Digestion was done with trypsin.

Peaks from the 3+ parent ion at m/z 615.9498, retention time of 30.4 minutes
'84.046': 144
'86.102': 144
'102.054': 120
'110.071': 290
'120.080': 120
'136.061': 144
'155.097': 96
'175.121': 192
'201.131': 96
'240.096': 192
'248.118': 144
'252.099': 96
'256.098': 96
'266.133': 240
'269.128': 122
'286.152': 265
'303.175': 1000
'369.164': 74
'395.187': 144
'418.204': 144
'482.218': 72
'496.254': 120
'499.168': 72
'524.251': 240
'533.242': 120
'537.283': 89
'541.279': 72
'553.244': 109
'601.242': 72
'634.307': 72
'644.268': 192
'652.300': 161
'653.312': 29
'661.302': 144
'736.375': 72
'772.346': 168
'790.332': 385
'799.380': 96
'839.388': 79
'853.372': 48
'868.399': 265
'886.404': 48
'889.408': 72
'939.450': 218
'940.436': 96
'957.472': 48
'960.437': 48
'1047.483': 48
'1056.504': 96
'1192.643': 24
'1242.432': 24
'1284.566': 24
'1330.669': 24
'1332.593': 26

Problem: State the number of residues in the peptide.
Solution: The peptide is 16 residues long.

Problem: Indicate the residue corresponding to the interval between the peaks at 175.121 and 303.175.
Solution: Spacing 128.054 -> glutamine (Q), residue mass 128.059.

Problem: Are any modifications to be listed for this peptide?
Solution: No, there is none to report.

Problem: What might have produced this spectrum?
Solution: DGTIHQFSAVEQDDQR (99%)

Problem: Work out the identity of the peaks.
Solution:
immonium E-H2O: 84.046
immonium E: 102.054
immonium H: 110.071
immonium F: 120.080
y1: 175.121
b3-H2O: 256.098
y2-NH3: 286.152
y2: 303.175
b4-H2O: 369.164
y3: 418.204
a5: 496.254
b5: 524.251
y4: 533.242
b6-H2O: 634.307
y5-NH3: 644.268
b6: 652.300
y11-NH3^2+: 653.312
y5: 661.302
b14^2+: 772.346
y6: 790.332
b7: 799.380
b8-H2O: 868.399
b8: 886.404
y7: 889.408
b9-H2O: 939.450
b9-NH3: 940.436
b9: 957.472
y8: 960.437
y9: 1047.483
b10: 1056.504

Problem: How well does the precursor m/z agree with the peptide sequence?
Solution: By calculation the m/z is 615.9502, which means an error of -0.7 ppm.

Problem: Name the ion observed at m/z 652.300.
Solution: m/z 652.300 is identified as b6, representing the first 6 residues (DGTIHQ), charge 1+.

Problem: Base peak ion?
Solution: The ion y2 accounts for m/z 303.175: the last 2 residues (QR), charge 1+.

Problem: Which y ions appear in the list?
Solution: y1, y2, y3, y4, y5, y6, y7, y8 and y9.